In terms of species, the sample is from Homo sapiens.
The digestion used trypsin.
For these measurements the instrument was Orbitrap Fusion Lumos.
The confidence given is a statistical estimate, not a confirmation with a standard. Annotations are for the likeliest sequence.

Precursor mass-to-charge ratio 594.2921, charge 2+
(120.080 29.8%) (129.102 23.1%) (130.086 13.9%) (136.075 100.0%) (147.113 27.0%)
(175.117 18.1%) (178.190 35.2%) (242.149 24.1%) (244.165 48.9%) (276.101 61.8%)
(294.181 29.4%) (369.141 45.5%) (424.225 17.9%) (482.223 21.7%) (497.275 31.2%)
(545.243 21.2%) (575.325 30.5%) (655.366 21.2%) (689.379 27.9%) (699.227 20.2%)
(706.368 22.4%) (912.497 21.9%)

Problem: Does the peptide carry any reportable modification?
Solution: Yes, it bears cyclisation to pyroglutamate on the N-terminus.

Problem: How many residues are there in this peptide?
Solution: 10 residues.

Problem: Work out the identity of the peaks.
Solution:
244.165  y(2)
369.141  b(3)
575.325  y(5)
147.113  y(1)
129.102  y(1)-H2O
706.368  y(6)
482.223  b(4)
130.086  y(1)-NH3

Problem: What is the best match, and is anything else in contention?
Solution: [Gln->pyro-Glu]-QEQLMSLMPK 0.99

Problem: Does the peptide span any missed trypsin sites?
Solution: No missed cleavages.

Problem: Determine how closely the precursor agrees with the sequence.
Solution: By calculation the m/z is 594.2936, which means an error of -2.5 ppm.